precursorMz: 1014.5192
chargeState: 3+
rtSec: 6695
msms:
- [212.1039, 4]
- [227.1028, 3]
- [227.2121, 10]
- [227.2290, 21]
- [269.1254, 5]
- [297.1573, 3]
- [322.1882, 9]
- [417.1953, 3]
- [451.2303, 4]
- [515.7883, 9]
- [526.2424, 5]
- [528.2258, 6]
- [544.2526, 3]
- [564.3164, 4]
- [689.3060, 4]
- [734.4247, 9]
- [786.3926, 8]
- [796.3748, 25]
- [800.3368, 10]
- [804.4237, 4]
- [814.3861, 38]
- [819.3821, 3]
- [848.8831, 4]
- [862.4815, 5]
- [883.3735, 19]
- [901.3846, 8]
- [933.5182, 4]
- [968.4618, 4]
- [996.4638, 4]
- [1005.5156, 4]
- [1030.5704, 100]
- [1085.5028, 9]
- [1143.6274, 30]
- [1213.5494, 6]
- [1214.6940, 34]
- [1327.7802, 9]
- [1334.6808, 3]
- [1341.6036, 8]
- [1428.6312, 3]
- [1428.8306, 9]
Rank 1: GPGGFGAGGGVPGGGMQSGQTIALPAQGLIEFR, 0.99
Calculated mass: 3040.5189 Da
Matched intensity: 69%
Bonds covered: 18 of 32
Source protein: Purine-rich element-binding protein Ba (purba, A0A0R4IS70)
Order taken from the database: G1-G3, F5-A7, G8-V11, P12-G13, G14-M16, G19-Q20, A23-L24, G28-L29, F32-R33
Peak annotations:
y9: 1030.57
b11: 814.39
y11: 1214.69
b11-H2O: 796.37
y9++: 515.79
y2: 322.19
y12: 1327.78
y13: 1428.83
y6: 734.42
a11: 786.39
b17: 1341.60
b16: 1213.55
int PGGGMQ: 528.23
y7: 862.48
b4: 269.13
b7-H2O: 526.24
y3: 451.23
y4: 564.32
b13: 968.46
b3: 212.10
y8: 933.52
int PAQ: 297.16
b18: 1428.63
b7: 544.25

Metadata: The sample analysed here came from Danio rerio. Peptides were generated by digestion with trypsin. Peptide fragmentation: HCD.